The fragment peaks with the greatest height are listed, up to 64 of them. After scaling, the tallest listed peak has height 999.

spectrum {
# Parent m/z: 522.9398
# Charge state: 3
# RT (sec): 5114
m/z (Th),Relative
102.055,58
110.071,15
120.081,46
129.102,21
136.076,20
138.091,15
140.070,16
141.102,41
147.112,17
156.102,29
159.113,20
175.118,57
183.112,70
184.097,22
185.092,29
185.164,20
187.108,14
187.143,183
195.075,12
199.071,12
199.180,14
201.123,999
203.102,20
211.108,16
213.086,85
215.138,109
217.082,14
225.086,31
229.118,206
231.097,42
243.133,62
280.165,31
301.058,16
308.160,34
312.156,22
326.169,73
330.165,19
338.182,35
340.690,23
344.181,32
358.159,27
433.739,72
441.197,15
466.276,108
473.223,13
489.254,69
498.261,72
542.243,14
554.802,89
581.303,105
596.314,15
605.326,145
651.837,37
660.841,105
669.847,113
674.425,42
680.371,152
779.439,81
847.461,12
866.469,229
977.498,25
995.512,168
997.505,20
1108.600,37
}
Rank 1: DLETLESVVDKYR
Assignment confidence: firm, 99%
Calculated mass: 1565.7937 Da
Share of listed intensity explained: 85%
Bond coverage: 11 of 12
Order not shown by the fragments: D1-L2
Fragment ions: 201.123 a2+; 866.469 y7+; 229.118 b2+; 187.143 int TL-CO; 995.512 y8+; 680.371 y5+; 605.326 y10++; 669.847 y11++; 215.138 int TL; 466.276 y3+; 581.303 y4+; 660.841 y11-H2O++; 554.802 y9++; 213.086 int ET-H2O; 779.439 y6+; 326.169 int LET-H2O; 498.261 y8++; 433.739 y7++; 489.254 y8-H2O++; 243.133 int LE; 102.055 imm(E); 175.118 y1+; 231.097 int ET; 1108.600 y9+; 338.182 y2+; 344.181 int LET; 358.159 b3+; 977.498 y8-H2O+; 340.690 y5++; 203.102 int ET-CO; 136.076 imm(Y); 159.113 int SV-CO; 330.165 a3+; 211.108 b2-H2O+; 441.197 b4-H2O+; 217.082 int ES; 187.108 int SV; 473.223 int ETLE; 199.071 int ES-H2O

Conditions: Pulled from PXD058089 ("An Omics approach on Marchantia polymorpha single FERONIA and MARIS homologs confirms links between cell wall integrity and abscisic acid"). The analysed material came from Marchantia polymorpha. Sample conditions: run type: fraction series; material: thallus with rhizoids; pooled conditions: Tak-1, Tak-2, Mpfer-1, Mpmri-1; extract: strong cation exchange fractionation; fraction: SCX fraction 8. The protein sample was treated with trypsin for digestion. Instrument used: Q Exactive Plus. Fragmentation used: HCD.